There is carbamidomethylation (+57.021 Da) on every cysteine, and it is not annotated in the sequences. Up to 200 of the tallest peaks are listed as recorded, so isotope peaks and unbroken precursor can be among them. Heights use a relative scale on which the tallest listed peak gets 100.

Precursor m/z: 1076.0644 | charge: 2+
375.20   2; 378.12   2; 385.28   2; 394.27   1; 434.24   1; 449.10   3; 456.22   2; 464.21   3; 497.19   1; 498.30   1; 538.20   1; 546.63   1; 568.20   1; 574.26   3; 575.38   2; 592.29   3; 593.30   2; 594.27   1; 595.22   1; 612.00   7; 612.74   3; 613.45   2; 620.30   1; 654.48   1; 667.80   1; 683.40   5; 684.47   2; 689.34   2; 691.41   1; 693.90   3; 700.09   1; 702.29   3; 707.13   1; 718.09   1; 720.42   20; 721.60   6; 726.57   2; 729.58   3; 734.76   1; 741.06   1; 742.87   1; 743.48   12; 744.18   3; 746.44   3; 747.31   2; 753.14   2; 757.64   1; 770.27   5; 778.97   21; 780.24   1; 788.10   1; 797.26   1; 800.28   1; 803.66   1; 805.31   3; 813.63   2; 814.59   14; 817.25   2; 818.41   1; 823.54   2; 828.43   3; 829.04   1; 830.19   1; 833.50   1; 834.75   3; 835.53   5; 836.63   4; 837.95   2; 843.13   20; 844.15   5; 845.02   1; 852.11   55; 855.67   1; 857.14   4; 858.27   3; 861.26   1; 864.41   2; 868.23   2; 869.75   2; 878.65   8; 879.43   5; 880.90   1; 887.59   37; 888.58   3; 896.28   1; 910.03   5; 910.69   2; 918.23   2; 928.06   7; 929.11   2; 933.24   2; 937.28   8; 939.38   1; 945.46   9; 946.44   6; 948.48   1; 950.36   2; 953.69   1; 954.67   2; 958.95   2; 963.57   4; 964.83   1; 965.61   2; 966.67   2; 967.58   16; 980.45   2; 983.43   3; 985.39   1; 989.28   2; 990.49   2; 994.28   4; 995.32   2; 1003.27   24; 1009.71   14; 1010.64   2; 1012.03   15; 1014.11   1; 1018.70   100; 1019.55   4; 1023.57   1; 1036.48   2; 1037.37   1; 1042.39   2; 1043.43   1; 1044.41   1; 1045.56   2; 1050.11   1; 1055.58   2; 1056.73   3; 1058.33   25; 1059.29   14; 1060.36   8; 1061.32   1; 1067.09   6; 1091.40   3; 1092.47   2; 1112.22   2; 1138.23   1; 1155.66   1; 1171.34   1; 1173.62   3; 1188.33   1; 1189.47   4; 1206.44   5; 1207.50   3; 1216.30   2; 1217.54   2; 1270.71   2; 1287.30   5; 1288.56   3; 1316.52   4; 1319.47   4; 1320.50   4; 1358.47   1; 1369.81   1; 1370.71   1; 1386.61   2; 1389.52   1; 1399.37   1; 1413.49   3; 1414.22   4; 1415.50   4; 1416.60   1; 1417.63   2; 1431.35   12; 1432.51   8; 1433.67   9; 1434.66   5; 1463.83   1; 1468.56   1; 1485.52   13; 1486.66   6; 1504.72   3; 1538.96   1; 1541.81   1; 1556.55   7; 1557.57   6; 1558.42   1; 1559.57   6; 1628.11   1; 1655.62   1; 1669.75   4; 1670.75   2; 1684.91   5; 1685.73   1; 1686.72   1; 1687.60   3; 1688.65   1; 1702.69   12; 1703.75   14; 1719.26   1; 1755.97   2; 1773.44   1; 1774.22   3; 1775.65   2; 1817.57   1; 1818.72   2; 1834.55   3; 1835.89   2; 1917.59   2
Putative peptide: DYVAPTANLDQKDKQFVAK 0.99
Modifications: none; Precursor mass error: +6.3 ppm; Bond coverage: 14 of 18; Protein match: Staphylococcal nuclease domain-containing protein 1 (SND1, Q7KZF4); Location: 328-346; Protein's organism: Homo sapiens; Precursor neutral mass: 2150.114 Da; Order taken from the database: Y2-V3, P5-T6, N8-L9, F16-V17
Annotated peaks: 464.21 [y4]; 592.29 [y5]; 720.42 [y6]; 963.57 [y8]; 1091.40 [y9]; 1206.44 [y10]; 1433.67 [y12]; 1504.72 [y13]; 1702.69 [y15]; 852.11 [y15^2+]; 887.59 [y16^2+]; 1018.70 [y18^2+]; 378.12 [b3]; 449.10 [b4]; 1316.52 [b12]; 1431.35 [b13]; 1559.57 [b14]; 1687.60 [b15]; 967.58 [b17^2+]; 1003.27 [b18^2+]; 574.26 [y5-H2O]; 702.29 [y6-H2O]; 1189.47 [y10-NH3]; 1684.91 [y15-H2O]; 843.13 [y15-H2O^2+]; 878.65 [y16-H2O^2+]; 1009.71 [y18-H2O^2+]; 1042.39 [b10-H2O]; 1413.49 [b13-H2O]; 1669.75 [b15-H2O]; 1288.56 [a12]; 945.46 [b9 or y8-H2O]; 721.60 [y6 iso1]; 1092.47 [y9 iso1]; 1207.50 [y10 iso1]; 1432.51 [b13 iso1]; 1434.66 [y12 iso1]; 1685.73 [y15-H2O iso1]; 1688.65 [b15 iso1]; 1703.75 [y15 iso1]

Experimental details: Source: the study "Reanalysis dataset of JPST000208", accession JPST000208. The sample was obtained from Homo sapiens. Sample conditions: material: cultured cells; health: colorectal cancer; mixed cell lines: SW480 (non-metastatic) and SW620 (metastatic). Proteins were digested with trypsin. Acquired on LTQ Orbitrap Velos. The fragment scans are low resolution (about ±0.5 m/z).